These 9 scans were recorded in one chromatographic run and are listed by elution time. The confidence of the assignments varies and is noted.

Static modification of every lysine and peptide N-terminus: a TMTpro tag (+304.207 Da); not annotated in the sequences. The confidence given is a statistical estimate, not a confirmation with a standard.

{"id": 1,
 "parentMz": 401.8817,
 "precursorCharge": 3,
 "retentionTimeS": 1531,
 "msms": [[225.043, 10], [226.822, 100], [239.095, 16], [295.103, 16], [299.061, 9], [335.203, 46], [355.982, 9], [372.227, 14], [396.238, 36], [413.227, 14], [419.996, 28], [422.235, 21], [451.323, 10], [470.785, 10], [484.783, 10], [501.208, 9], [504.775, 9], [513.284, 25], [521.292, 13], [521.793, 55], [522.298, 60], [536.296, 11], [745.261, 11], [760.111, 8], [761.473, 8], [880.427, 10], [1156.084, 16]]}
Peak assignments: no ion series assigned
Top candidate: unidentified

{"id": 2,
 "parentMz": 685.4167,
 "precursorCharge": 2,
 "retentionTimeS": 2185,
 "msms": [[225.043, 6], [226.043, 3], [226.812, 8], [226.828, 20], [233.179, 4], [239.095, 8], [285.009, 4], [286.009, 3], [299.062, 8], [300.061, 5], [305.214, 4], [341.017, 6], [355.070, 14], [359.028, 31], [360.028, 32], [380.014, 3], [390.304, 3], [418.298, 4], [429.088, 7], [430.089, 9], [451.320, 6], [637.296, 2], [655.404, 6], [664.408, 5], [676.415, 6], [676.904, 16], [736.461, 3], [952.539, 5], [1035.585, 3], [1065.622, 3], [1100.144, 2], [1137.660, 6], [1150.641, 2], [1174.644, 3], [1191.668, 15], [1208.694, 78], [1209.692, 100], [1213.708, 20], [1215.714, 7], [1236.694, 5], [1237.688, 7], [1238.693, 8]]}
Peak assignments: no ion series assigned
Top candidate: none found

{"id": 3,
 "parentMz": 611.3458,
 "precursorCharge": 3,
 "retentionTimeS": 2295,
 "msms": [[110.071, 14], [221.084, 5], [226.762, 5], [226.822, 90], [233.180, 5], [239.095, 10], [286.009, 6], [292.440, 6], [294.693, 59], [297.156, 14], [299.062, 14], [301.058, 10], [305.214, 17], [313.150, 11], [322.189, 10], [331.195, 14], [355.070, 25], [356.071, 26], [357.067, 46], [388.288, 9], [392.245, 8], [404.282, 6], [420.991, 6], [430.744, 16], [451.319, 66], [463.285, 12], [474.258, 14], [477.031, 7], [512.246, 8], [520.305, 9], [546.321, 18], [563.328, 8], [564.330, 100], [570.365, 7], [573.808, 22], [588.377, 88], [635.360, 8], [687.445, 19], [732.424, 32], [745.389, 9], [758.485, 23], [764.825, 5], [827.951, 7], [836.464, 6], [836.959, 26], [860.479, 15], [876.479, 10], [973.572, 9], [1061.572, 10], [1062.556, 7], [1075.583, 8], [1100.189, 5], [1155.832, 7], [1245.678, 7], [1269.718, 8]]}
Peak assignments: no ion series assigned
Top candidate: no confident match

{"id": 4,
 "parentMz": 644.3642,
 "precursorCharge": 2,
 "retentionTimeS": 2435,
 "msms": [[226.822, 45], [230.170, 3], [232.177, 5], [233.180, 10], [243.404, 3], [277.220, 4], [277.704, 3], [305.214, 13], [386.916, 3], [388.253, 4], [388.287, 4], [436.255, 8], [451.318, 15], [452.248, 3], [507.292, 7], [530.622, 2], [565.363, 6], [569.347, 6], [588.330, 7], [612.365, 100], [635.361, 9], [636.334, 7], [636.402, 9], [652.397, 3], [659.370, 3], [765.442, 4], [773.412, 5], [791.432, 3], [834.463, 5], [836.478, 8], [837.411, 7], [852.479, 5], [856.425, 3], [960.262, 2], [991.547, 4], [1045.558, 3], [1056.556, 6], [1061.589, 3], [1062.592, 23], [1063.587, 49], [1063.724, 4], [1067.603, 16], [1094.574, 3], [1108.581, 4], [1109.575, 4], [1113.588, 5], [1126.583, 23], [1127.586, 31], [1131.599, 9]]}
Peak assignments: no ion series assigned
Top candidate: no peptide assigned

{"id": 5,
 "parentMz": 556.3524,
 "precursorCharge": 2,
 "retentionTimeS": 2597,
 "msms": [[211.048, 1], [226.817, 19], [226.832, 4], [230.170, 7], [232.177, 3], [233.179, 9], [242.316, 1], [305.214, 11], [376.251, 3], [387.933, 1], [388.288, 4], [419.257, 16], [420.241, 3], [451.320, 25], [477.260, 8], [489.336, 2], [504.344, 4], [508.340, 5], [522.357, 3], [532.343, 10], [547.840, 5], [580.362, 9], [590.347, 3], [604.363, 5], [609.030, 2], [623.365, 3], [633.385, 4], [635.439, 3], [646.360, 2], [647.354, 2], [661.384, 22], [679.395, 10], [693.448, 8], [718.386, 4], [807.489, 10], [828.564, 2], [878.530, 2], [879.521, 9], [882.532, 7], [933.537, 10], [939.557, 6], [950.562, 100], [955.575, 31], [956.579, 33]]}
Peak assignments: no ion series assigned
Top candidate: no peptide assigned

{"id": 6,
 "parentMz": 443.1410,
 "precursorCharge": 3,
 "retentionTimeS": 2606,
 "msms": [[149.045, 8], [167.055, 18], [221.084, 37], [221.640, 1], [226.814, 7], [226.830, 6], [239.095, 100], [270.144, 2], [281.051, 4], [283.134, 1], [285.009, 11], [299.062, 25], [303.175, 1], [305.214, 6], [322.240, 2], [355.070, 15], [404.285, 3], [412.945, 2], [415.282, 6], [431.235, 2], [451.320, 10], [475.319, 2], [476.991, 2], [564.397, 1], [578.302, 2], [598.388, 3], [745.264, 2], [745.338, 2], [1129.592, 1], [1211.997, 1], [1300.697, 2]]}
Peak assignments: no ion series assigned
Top candidate: unidentified

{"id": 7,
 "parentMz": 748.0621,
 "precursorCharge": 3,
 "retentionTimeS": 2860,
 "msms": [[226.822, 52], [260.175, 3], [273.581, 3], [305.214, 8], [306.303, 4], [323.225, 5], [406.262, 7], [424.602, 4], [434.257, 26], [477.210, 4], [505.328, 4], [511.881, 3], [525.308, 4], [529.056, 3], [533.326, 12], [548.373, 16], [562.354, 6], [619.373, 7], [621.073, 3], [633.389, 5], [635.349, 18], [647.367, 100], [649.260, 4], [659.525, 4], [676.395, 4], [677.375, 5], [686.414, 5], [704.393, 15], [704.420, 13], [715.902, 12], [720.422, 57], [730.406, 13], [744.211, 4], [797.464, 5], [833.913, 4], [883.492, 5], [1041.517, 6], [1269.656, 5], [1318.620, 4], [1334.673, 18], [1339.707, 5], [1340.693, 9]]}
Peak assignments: no ion series assigned
Top candidate: no confident match

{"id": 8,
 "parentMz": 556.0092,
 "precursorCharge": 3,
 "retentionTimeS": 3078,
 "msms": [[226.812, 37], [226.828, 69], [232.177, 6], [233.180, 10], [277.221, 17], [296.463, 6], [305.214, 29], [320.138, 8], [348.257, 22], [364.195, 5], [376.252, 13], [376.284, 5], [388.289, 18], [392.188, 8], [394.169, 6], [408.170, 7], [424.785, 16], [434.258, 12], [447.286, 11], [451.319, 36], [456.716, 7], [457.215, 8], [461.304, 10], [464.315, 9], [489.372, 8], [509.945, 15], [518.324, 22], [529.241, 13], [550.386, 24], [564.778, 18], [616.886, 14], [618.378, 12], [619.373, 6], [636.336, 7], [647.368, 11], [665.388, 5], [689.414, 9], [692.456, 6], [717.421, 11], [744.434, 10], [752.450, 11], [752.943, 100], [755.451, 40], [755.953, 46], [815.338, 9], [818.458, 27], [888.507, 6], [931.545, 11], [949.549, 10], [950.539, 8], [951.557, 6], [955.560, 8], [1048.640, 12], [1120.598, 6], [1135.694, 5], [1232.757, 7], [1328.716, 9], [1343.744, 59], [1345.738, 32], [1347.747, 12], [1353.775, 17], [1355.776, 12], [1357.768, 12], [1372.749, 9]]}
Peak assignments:
424.785	y(4) 2+
1048.640	y(6)
1232.757	y(8)
616.886	y(8) 2+
434.258	b(1)
618.378	b(3)
689.414	b(4)
818.458	b(5)
931.545	b(6)
305.214	tag ion
Top candidate: EAIAEIQKR (prob. 45%)

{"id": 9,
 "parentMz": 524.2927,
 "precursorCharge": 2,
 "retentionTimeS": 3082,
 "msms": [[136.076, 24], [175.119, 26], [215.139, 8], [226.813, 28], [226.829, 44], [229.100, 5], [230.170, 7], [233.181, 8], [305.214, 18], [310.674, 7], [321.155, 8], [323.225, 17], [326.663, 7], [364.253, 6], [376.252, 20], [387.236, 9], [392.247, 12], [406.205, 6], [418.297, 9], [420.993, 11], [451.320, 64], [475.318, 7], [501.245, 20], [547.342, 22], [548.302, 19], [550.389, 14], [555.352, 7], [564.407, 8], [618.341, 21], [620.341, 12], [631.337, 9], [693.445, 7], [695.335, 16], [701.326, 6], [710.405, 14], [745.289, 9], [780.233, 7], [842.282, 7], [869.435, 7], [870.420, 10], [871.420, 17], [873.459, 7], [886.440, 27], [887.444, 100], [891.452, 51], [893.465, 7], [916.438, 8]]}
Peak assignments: no ion series assigned
Top candidate: no reliable match

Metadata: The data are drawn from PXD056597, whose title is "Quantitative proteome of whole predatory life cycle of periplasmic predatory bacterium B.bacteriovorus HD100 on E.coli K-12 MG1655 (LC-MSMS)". Sample from Bdellovibrio bacteriovorus HD100. Recorded for this sample: strain: HD100 and K-12 MG1655; material: cell pellet; genotype: wild type; medium: Ca/HEPES buffer. Protein digestion was performed with trypsin. Tandem mass spectra were obtained on Orbitrap Fusion Lumos.